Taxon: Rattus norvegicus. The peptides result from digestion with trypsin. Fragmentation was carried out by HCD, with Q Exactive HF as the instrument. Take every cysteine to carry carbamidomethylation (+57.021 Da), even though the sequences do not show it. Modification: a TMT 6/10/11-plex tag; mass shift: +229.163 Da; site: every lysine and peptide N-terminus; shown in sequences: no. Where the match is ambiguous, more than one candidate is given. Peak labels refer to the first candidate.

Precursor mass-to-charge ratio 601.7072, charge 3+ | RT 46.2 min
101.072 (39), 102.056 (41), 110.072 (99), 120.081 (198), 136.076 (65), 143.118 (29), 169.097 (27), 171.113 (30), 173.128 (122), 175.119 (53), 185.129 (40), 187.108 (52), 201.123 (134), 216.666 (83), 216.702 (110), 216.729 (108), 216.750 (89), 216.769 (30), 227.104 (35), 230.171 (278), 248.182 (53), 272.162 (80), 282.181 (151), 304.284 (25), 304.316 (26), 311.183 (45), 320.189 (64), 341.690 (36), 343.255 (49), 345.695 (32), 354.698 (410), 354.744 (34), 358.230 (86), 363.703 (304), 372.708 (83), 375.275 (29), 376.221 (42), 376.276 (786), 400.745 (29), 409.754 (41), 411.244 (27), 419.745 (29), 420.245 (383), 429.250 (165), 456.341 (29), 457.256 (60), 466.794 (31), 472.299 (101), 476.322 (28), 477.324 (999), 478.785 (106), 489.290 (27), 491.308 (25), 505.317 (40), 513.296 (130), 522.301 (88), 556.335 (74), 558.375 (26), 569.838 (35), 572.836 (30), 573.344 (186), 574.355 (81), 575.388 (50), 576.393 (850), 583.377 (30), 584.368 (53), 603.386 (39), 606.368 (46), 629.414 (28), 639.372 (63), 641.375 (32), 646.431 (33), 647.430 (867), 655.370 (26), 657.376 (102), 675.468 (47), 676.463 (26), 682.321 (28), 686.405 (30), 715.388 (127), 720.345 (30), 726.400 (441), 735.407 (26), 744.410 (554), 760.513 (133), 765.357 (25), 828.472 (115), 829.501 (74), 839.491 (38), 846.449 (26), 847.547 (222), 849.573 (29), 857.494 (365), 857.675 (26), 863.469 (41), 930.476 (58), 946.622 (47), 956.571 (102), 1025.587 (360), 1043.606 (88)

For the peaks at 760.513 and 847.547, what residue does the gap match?
The observed gap, 87.034, agrees with the residue mass of serine (S), 87.032.

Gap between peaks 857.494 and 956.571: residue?
The residue matching the gap of 99.077 is valine (V), residue mass 99.068.

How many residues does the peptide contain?
14 residues long.

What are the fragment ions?
y1: 376.276
y2: 477.324
y3: 576.393
y4: 647.430
y5: 760.513
y6: 847.547
y7: 946.622
b2: 358.230
b4: 556.335
b5: 657.376
b6: 744.410
b7: 857.494
b8: 956.571
y4-H2O: 629.414
b5-H2O: 639.372
b6-H2O: 726.400
b7-H2O: 839.491
b9-H2O: 1025.587
a7: 829.501
int AV-CO: 143.118
int AP: 169.097
int AV: 171.113
int SL-CO: 173.128
int IA: 185.129
int VS: 187.108
int SL: 201.123
int SIA: 272.162
whole tag: 230.171

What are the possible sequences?
GAPTTSLVSIAVTK [99%]